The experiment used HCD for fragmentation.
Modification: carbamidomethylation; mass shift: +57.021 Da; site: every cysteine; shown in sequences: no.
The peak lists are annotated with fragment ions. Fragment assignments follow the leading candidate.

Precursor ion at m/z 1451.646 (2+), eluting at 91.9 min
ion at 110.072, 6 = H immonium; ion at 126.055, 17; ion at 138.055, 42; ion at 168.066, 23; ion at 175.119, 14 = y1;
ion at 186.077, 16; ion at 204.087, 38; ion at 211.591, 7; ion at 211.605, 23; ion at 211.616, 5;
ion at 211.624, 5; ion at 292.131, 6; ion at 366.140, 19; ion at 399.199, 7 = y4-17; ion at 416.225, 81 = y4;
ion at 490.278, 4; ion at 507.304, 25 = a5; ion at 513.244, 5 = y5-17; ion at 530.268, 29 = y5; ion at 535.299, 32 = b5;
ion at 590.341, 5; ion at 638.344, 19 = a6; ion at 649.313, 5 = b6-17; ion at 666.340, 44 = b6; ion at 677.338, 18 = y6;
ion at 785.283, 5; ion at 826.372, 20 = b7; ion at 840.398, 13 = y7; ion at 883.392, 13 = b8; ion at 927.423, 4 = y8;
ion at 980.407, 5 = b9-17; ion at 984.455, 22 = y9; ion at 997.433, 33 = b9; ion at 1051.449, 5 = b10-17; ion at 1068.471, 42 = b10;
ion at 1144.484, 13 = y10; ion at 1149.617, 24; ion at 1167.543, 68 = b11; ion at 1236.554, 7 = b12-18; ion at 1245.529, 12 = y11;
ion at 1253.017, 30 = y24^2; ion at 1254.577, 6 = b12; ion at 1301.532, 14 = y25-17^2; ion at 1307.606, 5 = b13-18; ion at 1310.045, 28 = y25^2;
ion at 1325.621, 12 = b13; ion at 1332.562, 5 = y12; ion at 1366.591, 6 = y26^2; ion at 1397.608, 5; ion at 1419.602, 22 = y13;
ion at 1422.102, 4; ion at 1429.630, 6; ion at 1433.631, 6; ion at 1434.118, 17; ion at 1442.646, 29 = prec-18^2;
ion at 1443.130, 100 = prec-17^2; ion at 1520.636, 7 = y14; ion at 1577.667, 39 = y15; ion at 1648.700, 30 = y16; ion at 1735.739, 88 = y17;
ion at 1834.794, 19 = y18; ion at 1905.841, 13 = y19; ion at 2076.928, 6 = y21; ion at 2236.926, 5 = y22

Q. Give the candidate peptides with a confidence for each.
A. AVINHMCGNAVSAGTSSTCGSYFNPGSR
Reliability: high
Alternative assignments: none

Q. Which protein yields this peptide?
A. Pancreatic alpha-amylase (AMY2A, P04746), residues 112 to 139 (shared; other genes: 3).

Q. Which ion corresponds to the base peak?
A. m/z 1443.130, ion prec-17^2, the whole peptide after loss of ammonia.